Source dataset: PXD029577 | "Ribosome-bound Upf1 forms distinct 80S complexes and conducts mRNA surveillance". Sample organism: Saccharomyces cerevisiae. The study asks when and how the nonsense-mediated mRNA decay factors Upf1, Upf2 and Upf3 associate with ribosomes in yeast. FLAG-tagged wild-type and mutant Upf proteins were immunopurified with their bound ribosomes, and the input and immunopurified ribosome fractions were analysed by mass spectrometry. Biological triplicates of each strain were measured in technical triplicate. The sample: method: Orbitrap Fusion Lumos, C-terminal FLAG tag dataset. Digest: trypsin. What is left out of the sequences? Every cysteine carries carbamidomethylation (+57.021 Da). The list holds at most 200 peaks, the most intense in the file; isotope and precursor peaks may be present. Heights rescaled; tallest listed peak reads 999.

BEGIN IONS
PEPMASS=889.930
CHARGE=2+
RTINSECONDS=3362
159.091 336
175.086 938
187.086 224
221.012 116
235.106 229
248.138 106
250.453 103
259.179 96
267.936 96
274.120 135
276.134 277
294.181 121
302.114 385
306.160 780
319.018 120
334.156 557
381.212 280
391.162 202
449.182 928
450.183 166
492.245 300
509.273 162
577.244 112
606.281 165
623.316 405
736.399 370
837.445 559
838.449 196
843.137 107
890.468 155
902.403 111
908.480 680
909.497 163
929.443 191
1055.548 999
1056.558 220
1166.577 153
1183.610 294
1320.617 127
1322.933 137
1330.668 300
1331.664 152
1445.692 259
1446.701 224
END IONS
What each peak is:
mz,ion
294.181,y2
381.212,y3
509.273,y4
623.316,y5
736.399,y6
837.445,y7
908.480,y8
1055.548,y9
1183.610,y10
1330.668,y11
1445.692,y12
334.156,b2
449.182,b3
492.245,y4-NH3
606.281,y5-NH3
1166.577,y10-NH3
306.160,a2
235.106,SF internal
248.138,FQ-CO internal
274.120,WD-CO internal
276.134,FQ internal
302.114,WD internal
391.162,DFQ internal
577.244,WDFQ internal
159.091,immonium W
450.183,b3 isotope
838.449,y7 isotope
1056.558,y9 isotope
1331.664,y11 isotope
1446.701,y12 isotope
Top hit: FWDFQFATLNQSFK, probability 0.99
Mods: none
Molecular formula: C87H115N19O22
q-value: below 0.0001
Protein match: U3 small nucleolar RNA-associated protein 4 (UTP4, Q06679)
Position in protein: 264-277
Observed mass: 1777.845 Da